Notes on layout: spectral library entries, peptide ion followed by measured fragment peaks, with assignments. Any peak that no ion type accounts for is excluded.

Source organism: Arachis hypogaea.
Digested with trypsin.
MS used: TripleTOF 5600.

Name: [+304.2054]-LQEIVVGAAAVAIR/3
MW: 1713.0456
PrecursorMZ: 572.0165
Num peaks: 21
175.12 38 y(1)
200.10 20 int(GAA)
228.13 8 int(VGA)
271.14 26 int(GAAA)
271.17 14 y(2)-NH3
313.19 11 int(AAAV)
359.24 15 y(3)
390.30 13 a(1)
441.28 11 y(4)-NH3
458.31 22 y(4)
529.35 22 y(5)
546.35 64 b(2)
600.38 32 y(6)
647.39 19 a(3)
671.43 11 y(7)
675.40 100 b(3)
728.45 40 y(8)
788.48 59 b(4)
827.50 44 y(9)
887.54 32 b(5)
926.59 28 y(10)
P(correct): 0.99

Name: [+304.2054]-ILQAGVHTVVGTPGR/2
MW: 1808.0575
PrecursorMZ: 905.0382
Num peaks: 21
175.12 14 y(1)
305.21 43 tag ion
312.17 14 y(3)-NH3
329.19 17 y(3)
390.30 20 a(1)
418.30 100 b(1)
487.26 28 y(5)
531.37 20 b(2)
659.44 17 b(3)
730.47 26 b(4)
786.45 16 y(8)
886.55 22 b(6)
896.03 28 precursor-H2O^2+
896.51 34 precursor-NH3^2+
923.52 19 y(9)
1079.58 28 y(11)
1150.63 25 y(12)
1223.74 12 b(9)
1278.70 23 y(13)
1322.82 14 b(10)
1391.79 45 y(14)
P(correct): 0.99